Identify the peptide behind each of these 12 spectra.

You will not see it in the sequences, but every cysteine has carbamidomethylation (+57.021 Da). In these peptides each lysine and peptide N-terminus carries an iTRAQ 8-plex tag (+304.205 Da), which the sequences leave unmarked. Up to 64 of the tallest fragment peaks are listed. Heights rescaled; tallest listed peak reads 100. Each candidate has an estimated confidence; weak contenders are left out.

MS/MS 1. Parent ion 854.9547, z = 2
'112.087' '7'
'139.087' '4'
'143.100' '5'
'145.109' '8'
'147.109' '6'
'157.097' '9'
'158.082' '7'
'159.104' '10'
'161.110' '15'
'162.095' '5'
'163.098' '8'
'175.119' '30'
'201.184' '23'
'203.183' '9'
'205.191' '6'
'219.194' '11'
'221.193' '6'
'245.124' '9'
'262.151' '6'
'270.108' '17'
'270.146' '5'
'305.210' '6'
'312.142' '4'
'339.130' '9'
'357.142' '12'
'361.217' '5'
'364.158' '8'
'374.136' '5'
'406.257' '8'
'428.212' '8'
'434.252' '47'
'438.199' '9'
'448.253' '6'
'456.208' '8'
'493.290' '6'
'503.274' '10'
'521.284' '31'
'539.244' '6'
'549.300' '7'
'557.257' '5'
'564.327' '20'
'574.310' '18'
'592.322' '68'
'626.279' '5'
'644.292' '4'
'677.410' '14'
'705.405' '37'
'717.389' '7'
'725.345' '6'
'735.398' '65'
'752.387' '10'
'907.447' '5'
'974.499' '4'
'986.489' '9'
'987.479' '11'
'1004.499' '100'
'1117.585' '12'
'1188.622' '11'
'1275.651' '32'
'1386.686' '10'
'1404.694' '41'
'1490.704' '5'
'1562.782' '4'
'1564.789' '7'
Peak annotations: 112.09 (immonium R-NH3), 175.12 (y1), 245.12 (y2-NH3), 262.15 (y2), 270.11 (int PGD), 305.21 (cleaved tag), 357.14 (int PGDS), 361.22 (y3), 406.26 (a1), 434.25 (b1), 448.25 (y4), 456.21 (int PGDSV), 493.29 (a2), 503.27 (b2-H2O), 521.28 (b2), 549.30 (y5), 557.26 (int PGDSVT), 564.33 (a3), 574.31 (b3-H2O), 592.32 (b3), 677.41 (a4), 705.41 (b4), 717.39 (y7-H2O), 735.40 (y7), 907.45 (y9), 974.50 (b7), 986.49 (y10-H2O), 987.48 (y10-NH3), 1004.50 (y10), 1117.59 (y11), 1188.62 (y12), 1275.65 (y13)
Possible peptides:
1. ESAIPGDSVTSVSR | 99%
Precursor error: +0.1 ppm; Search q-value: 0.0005

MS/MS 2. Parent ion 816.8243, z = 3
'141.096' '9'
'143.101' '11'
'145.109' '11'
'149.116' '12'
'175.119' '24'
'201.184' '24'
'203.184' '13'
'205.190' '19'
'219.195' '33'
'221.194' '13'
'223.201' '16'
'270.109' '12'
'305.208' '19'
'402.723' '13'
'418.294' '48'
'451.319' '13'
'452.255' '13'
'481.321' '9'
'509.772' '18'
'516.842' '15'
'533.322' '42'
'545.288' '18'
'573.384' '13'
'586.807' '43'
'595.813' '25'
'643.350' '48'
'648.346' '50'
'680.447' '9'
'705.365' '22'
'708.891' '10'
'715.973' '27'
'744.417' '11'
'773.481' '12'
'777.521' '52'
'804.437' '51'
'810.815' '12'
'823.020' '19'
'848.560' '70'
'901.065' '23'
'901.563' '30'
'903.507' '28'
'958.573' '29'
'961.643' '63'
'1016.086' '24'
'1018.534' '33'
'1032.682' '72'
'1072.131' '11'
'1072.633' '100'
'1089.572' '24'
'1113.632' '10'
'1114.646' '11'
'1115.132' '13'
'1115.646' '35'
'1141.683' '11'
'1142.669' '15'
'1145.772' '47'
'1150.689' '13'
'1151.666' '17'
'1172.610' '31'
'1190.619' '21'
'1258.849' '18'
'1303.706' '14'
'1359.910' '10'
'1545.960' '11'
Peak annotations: 175.12 (y1), 418.29 (b1), 481.32 (y6++), 516.84 (y7++), 533.32 (b2), 573.38 (y8++), 648.35 (b3), 680.45 (y10++), 705.37 (b4), 715.97 (y11++), 773.48 (y12++), 777.52 (y4), 804.44 (b5), 810.82 (precursor-H2O+++), 823.02 (y13++), 848.56 (y5), 901.07 (y15++), 901.56 (y15++ 13C), 903.51 (b6), 958.57 (y16++), 961.64 (y6), 1016.09 (y17++), 1018.53 (b7), 1032.68 (y7), 1089.57 (b8), 1145.77 (y8), 1172.61 (b9-H2O), 1190.62 (b9), 1258.85 (y9), 1303.71 (b10), 1359.91 (y10), 1545.96 (y12)
Possible peptides:
1. LDDGVVDATLLAIAGLKR | 99%
Precursor error: -2.5 ppm; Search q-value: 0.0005

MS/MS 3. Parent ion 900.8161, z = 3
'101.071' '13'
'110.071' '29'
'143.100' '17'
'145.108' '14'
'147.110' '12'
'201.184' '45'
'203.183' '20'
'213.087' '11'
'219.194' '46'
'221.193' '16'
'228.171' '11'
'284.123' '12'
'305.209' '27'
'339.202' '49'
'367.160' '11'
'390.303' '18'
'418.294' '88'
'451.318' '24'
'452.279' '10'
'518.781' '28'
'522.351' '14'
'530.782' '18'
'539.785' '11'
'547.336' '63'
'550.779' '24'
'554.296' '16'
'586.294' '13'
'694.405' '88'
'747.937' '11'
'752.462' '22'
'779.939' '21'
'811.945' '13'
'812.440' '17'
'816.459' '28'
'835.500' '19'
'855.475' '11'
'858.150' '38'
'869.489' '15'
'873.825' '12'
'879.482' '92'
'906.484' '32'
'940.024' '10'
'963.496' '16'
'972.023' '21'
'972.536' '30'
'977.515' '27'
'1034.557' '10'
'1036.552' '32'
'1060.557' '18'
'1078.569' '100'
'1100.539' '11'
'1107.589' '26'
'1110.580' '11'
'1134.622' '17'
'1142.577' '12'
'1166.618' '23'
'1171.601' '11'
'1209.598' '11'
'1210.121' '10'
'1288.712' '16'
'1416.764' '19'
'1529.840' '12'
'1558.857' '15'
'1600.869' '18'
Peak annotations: 101.07 (immonium Q), 110.07 (immonium H), 213.09 (int PD), 284.12 (int PDA), 305.21 (cleaved tag), 339.20 (int PLQ), 390.30 (a1), 418.29 (b1), 451.32 (y1), 518.78 (y6-CH4SO++), 522.35 (y2), 547.34 (b2), 550.78 (y6++), 554.30 (y7-CH4SO++), 586.29 (y7++), 694.41 (b3), 752.46 (y4-CH4SO), 779.94 (y11-CH4SO++), 811.95 (y11++), 812.44 (y11++ 13C), 816.46 (y4), 869.49 (b13++), 879.48 (precursor-CH4SO+++), 906.48 (b5), 963.50 (y5), 977.52 (b6), 1036.55 (y6-CH4SO), 1060.56 (b7-H2O), 1078.57 (b7), 1100.54 (y6), 1107.59 (y7-CH4SO), 1171.60 (y7), 1288.71 (b9), 1416.76 (b10), 1529.84 (b11), 1558.86 (y11-CH4SO), 1600.87 (b12)
Possible peptides:
1. IEFPDATPLQIAHM[Oxidation]FM[Oxidation]AK | 99%
Precursor error: -0.4 ppm; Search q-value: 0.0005

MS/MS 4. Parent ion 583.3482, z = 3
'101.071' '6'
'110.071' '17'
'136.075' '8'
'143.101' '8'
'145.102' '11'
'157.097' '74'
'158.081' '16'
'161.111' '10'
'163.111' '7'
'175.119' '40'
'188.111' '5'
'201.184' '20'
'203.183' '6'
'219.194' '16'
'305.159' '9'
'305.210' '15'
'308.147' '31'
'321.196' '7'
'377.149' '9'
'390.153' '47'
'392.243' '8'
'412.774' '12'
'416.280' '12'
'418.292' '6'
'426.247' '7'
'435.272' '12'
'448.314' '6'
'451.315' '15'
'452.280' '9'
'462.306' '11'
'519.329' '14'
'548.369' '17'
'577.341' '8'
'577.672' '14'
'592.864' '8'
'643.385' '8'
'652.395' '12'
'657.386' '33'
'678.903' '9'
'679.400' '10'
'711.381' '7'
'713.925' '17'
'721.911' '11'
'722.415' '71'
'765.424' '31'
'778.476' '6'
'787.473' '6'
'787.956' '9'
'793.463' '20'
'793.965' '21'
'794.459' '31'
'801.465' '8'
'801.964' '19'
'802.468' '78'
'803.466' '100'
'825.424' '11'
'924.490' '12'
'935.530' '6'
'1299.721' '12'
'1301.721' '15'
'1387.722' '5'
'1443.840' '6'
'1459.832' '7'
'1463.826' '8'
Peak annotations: 175.12 (y1), 305.16 (y2-NH3), 305.21 (cleaved tag), 392.24 (b1), 412.77 (b2++), 435.27 (y3), 462.31 (b3++), 519.33 (b4++), 577.34 (precursor-H2O+++), 577.67 (precursor-NH3+++), 592.86 (b5++), 657.39 (b6++), 678.90 (y8++), 679.40 (y8++ 13C), 711.38 (y5), 713.93 (b7++), 787.47 (b8++), 825.42 (y6), 924.49 (y7)
Possible peptides:
1. SKVNFEIFR | 99%
Precursor error: -0.8 ppm; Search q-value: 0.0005

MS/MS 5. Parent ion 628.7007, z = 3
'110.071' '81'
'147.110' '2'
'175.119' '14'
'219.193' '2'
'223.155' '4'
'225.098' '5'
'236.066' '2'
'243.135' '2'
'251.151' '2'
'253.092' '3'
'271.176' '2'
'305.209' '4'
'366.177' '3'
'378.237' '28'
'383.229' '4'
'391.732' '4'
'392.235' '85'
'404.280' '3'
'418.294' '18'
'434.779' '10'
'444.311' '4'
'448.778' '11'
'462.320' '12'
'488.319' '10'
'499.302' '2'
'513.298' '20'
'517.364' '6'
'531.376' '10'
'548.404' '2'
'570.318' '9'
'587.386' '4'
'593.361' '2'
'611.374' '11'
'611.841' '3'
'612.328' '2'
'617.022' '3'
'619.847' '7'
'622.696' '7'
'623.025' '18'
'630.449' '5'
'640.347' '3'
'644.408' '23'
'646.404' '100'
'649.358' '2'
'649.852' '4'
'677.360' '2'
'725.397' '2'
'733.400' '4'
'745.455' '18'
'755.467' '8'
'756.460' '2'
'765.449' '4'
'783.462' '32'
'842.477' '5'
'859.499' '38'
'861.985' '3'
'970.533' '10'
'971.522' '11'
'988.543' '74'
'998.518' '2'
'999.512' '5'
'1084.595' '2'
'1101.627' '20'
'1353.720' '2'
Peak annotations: 110.07 (immonium H), 175.12 (y1), 223.16 (int HI-CO), 225.10 (int DH-CO), 243.14 (int IE), 251.15 (int HI), 253.09 (int DH), 271.18 (y2-NH3), 366.18 (int LDH), 383.23 (b4-H2O++), 392.24 (b4++), 418.29 (b1), 448.78 (b5++), 488.32 (y4), 513.30 (b6++), 531.38 (b2), 570.32 (b7++), 587.39 (y5), 611.84 (b8-H2O++), 612.33 (b8-NH3++), 619.85 (y11++), 622.70 (precursor-H2O+++), 623.03 (precursor-NH3+++), 640.35 (b9-H2O++), 644.41 (y6), 646.40 (b3), 649.36 (b9++), 677.36 (y12++), 725.40 (y13-NH3++), 733.40 (b11-H2O++), 745.46 (y7), 755.47 (a4), 765.45 (b4-H2O), 783.46 (b4), 842.48 (y8-NH3), 859.50 (y8), 970.53 (y9-H2O), 971.52 (y9-NH3), 988.54 (y9), 1084.60 (y10-NH3), 1101.63 (y10), 1353.72 (y12)
Possible peptides:
1. LLDHIENTGVSLIR | 99%
Precursor error: +1.0 ppm; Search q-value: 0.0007

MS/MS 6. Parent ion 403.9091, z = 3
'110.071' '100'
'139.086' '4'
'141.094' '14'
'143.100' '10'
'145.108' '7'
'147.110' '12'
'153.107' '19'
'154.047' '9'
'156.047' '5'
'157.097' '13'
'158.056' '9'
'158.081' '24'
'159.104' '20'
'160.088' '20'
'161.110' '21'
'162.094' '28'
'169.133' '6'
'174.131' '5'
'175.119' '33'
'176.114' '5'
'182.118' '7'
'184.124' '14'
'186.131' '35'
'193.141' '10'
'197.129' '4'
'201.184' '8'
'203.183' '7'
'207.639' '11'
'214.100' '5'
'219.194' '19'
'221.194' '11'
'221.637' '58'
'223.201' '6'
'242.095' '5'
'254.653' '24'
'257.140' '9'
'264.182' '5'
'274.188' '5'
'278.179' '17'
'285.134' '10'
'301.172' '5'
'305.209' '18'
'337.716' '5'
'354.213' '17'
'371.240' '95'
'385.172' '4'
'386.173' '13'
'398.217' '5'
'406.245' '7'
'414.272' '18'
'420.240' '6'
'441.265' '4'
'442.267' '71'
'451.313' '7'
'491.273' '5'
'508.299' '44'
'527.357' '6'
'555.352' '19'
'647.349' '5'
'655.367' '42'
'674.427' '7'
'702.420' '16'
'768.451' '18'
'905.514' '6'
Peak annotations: 110.07 (immonium H), 169.13 (int PV-CO), 175.12 (y1), 197.13 (int PV), 221.64 (b1++), 254.65 (y4++), 257.14 (int FH-CO), 274.19 (y2), 278.18 (b2++), 285.13 (int FH), 354.21 (y3-NH3), 371.24 (y3), 398.22 (int LFH), 414.27 (a1), 420.24 (b4++), 442.27 (b1), 491.27 (y4-NH3), 508.30 (y4), 527.36 (a2), 555.35 (b2), 655.37 (y5), 674.43 (a3), 702.42 (b3), 768.45 (y6)
Possible peptides:
1. HLFHPVR | 99%
Precursor error: -2.5 ppm; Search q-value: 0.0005

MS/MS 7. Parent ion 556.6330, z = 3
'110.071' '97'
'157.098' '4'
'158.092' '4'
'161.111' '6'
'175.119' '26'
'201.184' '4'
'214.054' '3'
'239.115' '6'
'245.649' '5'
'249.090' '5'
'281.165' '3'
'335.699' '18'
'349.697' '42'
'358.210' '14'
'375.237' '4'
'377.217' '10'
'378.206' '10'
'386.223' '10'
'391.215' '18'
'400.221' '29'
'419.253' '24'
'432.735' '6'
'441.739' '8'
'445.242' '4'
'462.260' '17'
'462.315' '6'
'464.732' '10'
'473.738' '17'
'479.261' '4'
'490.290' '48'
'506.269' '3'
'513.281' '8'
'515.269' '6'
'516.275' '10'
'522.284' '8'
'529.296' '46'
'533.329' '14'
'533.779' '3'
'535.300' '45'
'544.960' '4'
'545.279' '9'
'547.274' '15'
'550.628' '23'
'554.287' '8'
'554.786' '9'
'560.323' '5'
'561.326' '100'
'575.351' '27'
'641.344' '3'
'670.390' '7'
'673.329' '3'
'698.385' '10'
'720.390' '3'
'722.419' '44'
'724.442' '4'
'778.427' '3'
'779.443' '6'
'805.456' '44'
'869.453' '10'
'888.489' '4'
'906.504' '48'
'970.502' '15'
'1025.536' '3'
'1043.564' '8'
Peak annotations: 110.07 (immonium H), 158.09 (y1-NH3), 175.12 (y1), 239.12 (int HT), 249.09 (int TM[Oxidation]), 349.70 (b4++), 358.21 (y3-NH3), 375.24 (y3), 391.22 (b5-H2O++), 400.22 (b5++), 419.25 (b1), 445.24 (y4-NH3), 462.26 (y4), 464.73 (b6-H2O++), 473.74 (b6++), 490.29 (b2), 522.28 (y9-CH4SO++), 533.33 (a3), 535.30 (precursor-CH4SO+++), 545.28 (y9-H2O++), 547.27 (b7++), 550.63 (precursor-H2O+++), 554.29 (y9++), 554.79 (y9++ 13C), 561.33 (b3), 575.35 (y5), 670.39 (a4), 698.39 (b4), 722.42 (y6), 805.46 (y7-CH4SO), 869.45 (y7), 906.50 (y8-CH4SO), 970.50 (y8), 1043.56 (y9-CH4SO)
Possible peptides:
1. NAAHTM[Oxidation]FLSSLR | 99%
Precursor error: +0.2 ppm; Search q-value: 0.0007

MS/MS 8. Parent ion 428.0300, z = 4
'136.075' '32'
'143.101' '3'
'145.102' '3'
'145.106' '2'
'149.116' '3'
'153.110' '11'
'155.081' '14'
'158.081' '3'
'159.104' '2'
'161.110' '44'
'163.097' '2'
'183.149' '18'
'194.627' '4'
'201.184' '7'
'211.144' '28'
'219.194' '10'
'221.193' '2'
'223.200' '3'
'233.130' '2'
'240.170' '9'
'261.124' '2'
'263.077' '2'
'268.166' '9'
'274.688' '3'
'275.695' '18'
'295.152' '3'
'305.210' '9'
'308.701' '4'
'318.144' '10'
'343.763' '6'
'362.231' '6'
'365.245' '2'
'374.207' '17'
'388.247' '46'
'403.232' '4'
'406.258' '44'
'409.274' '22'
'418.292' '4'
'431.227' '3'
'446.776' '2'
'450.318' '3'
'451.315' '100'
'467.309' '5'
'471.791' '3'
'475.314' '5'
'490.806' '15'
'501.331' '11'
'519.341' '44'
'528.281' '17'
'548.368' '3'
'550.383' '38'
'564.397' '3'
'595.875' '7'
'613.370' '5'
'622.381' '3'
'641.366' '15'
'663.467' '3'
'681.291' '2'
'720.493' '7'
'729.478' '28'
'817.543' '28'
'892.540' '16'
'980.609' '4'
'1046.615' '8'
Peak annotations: 136.08 (immonium Y), 155.08 (int PG), 183.15 (int IP-CO), 211.14 (int IP), 261.12 (int YP), 268.17 (int PGI), 275.70 (y2++), 305.21 (cleaved tag), 318.14 (int YPG), 374.21 (int PIY), 406.26 (b1), 409.27 (y5++), 431.23 (int IYPG), 451.32 (y1), 490.81 (y6++), 501.33 (b2-H2O), 519.34 (b2), 528.28 (int PIYPG), 550.38 (y2), 595.88 (y8++), 641.37 (int PIYPGI), 663.47 (y3), 720.49 (y4), 729.48 (b4), 817.54 (y5), 892.54 (b5), 980.61 (y6), 1046.62 (b7)
Possible peptides:
1. TIPIYPGIVK | 90%
Precursor error: +9.4 ppm; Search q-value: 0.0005

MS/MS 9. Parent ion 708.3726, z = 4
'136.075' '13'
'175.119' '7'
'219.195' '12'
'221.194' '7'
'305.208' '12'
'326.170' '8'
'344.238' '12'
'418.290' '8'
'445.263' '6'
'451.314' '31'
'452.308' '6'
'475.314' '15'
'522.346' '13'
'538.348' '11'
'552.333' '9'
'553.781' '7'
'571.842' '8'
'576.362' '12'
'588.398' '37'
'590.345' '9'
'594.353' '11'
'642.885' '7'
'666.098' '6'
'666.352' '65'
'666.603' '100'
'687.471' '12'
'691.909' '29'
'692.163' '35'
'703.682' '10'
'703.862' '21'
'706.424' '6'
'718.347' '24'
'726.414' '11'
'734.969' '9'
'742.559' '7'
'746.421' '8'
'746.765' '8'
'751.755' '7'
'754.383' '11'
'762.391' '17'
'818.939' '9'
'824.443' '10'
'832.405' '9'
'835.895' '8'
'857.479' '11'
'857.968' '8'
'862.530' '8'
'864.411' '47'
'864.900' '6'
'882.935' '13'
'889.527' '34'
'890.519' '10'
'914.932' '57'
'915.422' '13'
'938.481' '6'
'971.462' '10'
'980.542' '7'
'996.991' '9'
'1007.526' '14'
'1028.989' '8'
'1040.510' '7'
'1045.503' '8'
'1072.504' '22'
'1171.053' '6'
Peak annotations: 175.12 (y1), 418.29 (b1), 475.31 (b2), 588.40 (b3), 687.47 (b4), 703.86 (precursor-H2O++++), 718.35 (y7), 762.39 (y15++), 832.41 (y17-CH4SO++), 835.90 (y16++), 864.41 (y17++), 882.94 (y18-CH4SO++), 889.53 (b6), 914.93 (y18++), 971.46 (y19++), 996.99 (y20-CH4SO++), 1007.53 (b17++), 1028.99 (y20++), 1040.51 (y21-CH4SO++), 1045.50 (y11), 1072.50 (y21++)
Possible peptides:
1. LGIVSDITGM[Oxidation]VIEHGGNVGESQAAR | 99%
Precursor error: +0.5 ppm; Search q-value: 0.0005

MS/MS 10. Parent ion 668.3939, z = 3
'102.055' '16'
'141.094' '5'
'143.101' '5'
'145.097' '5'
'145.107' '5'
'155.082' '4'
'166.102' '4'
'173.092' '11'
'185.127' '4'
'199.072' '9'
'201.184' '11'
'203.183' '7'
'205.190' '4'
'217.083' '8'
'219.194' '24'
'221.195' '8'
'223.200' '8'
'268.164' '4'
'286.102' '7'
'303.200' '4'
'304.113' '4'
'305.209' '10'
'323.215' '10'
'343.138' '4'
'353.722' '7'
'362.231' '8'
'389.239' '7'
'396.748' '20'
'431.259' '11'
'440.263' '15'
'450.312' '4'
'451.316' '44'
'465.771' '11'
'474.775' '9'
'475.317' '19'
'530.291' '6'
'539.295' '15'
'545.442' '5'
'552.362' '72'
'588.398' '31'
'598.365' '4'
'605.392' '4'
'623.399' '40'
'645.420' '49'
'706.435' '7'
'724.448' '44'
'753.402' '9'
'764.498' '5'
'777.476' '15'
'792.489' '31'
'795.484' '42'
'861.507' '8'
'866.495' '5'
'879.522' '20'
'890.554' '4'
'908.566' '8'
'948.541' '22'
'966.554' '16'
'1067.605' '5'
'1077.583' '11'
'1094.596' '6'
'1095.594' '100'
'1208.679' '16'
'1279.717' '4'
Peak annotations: 102.06 (immonium E), 145.10 (int AT-CO), 155.08 (int AT-H2O), 173.09 (int AT), 185.13 (int IA), 199.07 (int SE-H2O), 217.08 (int SE), 286.10 (int SSE-H2O), 303.20 (y3-H2O++), 304.11 (int SSE), 305.21 (cleaved tag), 353.72 (y4-H2O++), 362.23 (b1), 389.24 (y5-H2O++), 451.32 (y1), 475.32 (b2), 552.36 (y2), 588.40 (b3), 605.39 (y3-H2O), 623.40 (y3), 645.42 (b4), 706.44 (y4-H2O), 724.45 (y4), 764.50 (a5), 777.48 (y5-H2O), 792.49 (b5), 795.48 (y5), 861.51 (b6-H2O), 879.52 (b6), 890.55 (y6-H2O), 908.57 (y6), 948.54 (b7-H2O), 966.55 (b7), 1067.61 (a8), 1077.58 (b8-H2O), 1095.59 (b8), 1208.68 (b9), 1279.72 (b10)
Possible peptides:
1. GLLGFSSEIATATK | 99%
Precursor error: +1.9 ppm; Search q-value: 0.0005

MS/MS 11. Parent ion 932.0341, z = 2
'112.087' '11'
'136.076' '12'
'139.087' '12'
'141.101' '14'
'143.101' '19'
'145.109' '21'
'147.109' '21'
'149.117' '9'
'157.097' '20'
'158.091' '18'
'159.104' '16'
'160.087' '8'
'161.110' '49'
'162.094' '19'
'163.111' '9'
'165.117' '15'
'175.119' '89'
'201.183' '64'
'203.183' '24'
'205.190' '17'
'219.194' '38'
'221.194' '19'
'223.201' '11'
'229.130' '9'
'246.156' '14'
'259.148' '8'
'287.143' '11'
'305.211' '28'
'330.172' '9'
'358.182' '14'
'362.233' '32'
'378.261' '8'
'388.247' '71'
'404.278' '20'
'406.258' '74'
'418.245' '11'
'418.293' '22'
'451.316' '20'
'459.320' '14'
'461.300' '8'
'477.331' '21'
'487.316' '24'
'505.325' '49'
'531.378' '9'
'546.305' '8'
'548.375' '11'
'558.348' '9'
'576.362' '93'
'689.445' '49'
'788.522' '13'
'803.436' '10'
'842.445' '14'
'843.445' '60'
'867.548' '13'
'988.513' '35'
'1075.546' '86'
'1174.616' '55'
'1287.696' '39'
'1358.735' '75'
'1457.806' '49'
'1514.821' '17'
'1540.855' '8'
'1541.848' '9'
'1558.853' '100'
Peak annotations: 112.09 (immonium R-NH3), 158.09 (y1-NH3), 175.12 (y1), 229.13 (y2-NH3), 246.16 (y2), 305.21 (cleaved tag), 330.17 (y3-NH3), 378.26 (a1), 406.26 (b1), 418.25 (y4), 477.33 (a2), 487.32 (b2-H2O), 505.33 (b2), 546.31 (y6), 548.38 (a3), 558.35 (b3-H2O), 576.36 (b3), 689.45 (b4), 788.52 (b5), 803.44 (y9), 988.51 (y12), 1075.55 (y13), 1174.62 (y14), 1287.70 (y15), 1358.74 (y16), 1457.81 (y17)
Possible peptides:
1. TVALVSGGASGLGAATAR | 99%
Precursor error: +0.4 ppm; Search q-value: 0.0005

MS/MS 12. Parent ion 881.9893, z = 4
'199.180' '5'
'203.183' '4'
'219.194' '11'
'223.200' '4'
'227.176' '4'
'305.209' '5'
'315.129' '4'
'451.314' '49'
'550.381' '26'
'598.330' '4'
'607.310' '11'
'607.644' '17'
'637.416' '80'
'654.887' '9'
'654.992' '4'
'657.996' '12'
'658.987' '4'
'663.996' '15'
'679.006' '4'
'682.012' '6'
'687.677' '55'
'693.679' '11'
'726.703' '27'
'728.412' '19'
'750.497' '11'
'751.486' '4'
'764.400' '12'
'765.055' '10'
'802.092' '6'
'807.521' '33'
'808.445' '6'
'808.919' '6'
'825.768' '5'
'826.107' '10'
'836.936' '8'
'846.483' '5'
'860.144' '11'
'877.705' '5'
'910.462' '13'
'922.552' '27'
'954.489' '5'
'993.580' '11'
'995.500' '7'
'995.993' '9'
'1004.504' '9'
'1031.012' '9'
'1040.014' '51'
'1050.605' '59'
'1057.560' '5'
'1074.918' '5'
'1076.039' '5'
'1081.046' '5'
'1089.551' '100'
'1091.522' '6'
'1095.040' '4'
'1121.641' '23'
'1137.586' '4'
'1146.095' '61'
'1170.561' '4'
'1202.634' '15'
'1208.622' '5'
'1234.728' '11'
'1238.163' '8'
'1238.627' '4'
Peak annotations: 199.18 (int II-CO), 227.18 (int II), 305.21 (cleaved tag), 315.13 (int AGAD), 451.31 (y1), 550.38 (y2), 598.33 (b9++), 637.42 (y3), 654.89 (b10++), 728.41 (b11++), 750.50 (y4), 807.52 (y5), 808.45 (b12++), 836.94 (b13++), 910.46 (b14++), 922.55 (y6), 993.58 (y7), 995.50 (b16-H2O++), 995.99 (b16-NH3++), 1004.50 (b16++), 1031.01 (b17-H2O++), 1040.01 (b17++), 1050.61 (y8), 1081.05 (b18-NH3++), 1089.55 (b18++), 1121.64 (y9), 1137.59 (b19-NH3++), 1146.10 (b19++), 1202.63 (b20++), 1234.73 (y10), 1238.16 (b21++)
Possible peptides:
1. NVVGVVEHGLFCGM[Oxidation]STAVIIAGADGISVK | 90%
Precursor error: +8.2 ppm; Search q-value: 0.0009

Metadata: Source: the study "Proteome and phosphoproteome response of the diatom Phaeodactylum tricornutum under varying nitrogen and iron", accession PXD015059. The sample was taken from Phaeodactylum tricornutum. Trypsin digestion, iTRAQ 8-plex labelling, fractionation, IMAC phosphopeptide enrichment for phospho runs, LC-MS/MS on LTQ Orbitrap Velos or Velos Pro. Enzyme: trypsin. Instrument for these spectra: LTQ Orbitrap Velos.